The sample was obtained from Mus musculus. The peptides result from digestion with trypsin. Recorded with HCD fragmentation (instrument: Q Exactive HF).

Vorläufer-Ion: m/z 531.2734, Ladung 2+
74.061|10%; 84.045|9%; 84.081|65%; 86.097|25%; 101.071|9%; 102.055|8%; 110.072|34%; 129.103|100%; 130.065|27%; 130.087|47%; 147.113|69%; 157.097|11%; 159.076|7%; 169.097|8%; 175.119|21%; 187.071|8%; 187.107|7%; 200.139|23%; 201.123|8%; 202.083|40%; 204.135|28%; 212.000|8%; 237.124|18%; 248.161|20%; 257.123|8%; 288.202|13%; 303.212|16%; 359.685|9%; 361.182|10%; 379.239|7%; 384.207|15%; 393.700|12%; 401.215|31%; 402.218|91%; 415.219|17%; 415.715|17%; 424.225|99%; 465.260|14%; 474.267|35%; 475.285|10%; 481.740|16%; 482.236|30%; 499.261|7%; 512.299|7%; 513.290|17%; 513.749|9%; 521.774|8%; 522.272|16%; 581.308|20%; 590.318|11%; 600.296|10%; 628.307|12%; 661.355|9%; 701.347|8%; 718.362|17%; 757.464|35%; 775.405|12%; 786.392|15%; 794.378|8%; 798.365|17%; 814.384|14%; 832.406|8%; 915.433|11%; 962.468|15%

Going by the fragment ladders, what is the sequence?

Charge 2+ and m/z 531.2734 put the neutral mass of the precursor at 1060.532 Da.

The y ions, taken from the C-terminus, build up from water plus a proton (19.018):
y1 147.113: +128.095 = K
y2 248.161: +101.048 = T
y(n) 962.468: +714.307 = residues left unassigned
Taking the last y ion from MH+ leaves 99.07 = V

The b-ion series, read from the N-terminus, with a start of 1.007 (one proton):
b(n) 499.261: +498.254 = residues left unassigned
b(n) 628.307: +129.046 = E
b(n) 814.384: +186.077 = W
b(n) 915.433: +101.049 = T
Gap between the last b ion and the whole peptide (MH+, less water): 128.10 = K

Given the precursor mass, the b ion at 499.261 and the y ion at 962.468 break bonds that are 399.18 apart: residues left unassigned

Partial sequence: V[399.18 Da]EWTK.

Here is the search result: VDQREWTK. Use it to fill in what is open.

399.18 Da is DQR, whose residues add up to 399.187.
Peptide mass: 1060.530 Da (calculated).

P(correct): 99%
Explained peaks:
129.103: y1-H2O
424.225: y6++
147.113: y1
84.081: K-NH3 immonium
130.087: y1-NH3
482.236: b4-NH3
248.161: y2
415.715: y6-NH3++
415.219: y6-H2O++
522.272: prec-H2O++
481.740: y7++
962.468: y7
786.392: a6
814.384: b6
628.307: b5
915.433: b7
74.061: T immonium
84.045: E-H2O immonium
101.071: Q immonium
102.055: E immonium
499.261: b4
187.107: a2